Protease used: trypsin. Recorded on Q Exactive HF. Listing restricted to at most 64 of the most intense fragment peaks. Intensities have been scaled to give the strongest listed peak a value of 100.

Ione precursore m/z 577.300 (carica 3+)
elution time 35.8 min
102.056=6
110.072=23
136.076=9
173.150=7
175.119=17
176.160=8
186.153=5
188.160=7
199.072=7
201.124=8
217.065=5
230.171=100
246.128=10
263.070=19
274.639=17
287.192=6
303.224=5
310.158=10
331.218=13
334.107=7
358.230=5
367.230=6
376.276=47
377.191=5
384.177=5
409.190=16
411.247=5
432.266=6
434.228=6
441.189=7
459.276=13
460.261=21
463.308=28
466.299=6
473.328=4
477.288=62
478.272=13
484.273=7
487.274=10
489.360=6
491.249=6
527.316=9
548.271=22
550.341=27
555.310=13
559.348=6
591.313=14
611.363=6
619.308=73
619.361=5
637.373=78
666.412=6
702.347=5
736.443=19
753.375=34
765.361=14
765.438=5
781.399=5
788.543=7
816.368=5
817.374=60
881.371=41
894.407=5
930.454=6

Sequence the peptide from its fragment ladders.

Precursor record: m/z 577.300 | charge 3+ | neutral mass 1728.878 Da.

Reading the y ions from the C-terminus, with water plus a proton (19.018) as the start:
y1 376.276: +357.258 = K(+229.16)
y2 463.308: +87.032 = S
y3 550.341: +87.033 = S
y4 637.373: +87.032 = S
y5 736.443: +99.070 = V
Spacing between the final y ion and MH+: 993.44 = a gap of unknown composition

Reading the b ions from the N-terminus, with a proton (1.007) as the start:
b1 287.192: +286.185 = G with the terminal +229.16
b2 434.228: +147.036 = M(+15.99)
b3 491.249: +57.021 = G
b4 548.271: +57.022 = G
b5 619.308: +71.037 = A
b7 881.371: +262.063 = a gap that fits D + M(+15.99), or M + M (order open)

Joining the ladders at b 881.371 and y 736.443: 113.08 = L/I

Putting the steps together: [TMT6plex]-GM[Oxidation]GGA<gap 262.063>LVSSSK[TMT6plex]. This is not a full sequence. L is written for L/I.

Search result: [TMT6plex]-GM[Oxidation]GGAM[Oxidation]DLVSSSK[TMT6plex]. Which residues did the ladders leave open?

Gap 262.063 -> M[Oxidation]D (262.062)
Whole peptide: calculated 1728.879 Da, measured 1728.878.

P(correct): 0.99
Peak labels:
376.276	y1
463.308	y2
550.341	y3
637.373	y4
736.443	y5
287.192	b1
434.228	b2
491.249	b3
548.271	b4
619.308	b5
881.371	b7
619.361	y4-H2O
484.273	b4-CH4SO
555.310	b5-CH4SO
702.347	b6-CH4SO
817.374	b7-CH4SO
930.454	b8-CH4SO
591.313	a5
334.107	internal AM[Oxidation]D
230.171	intact tag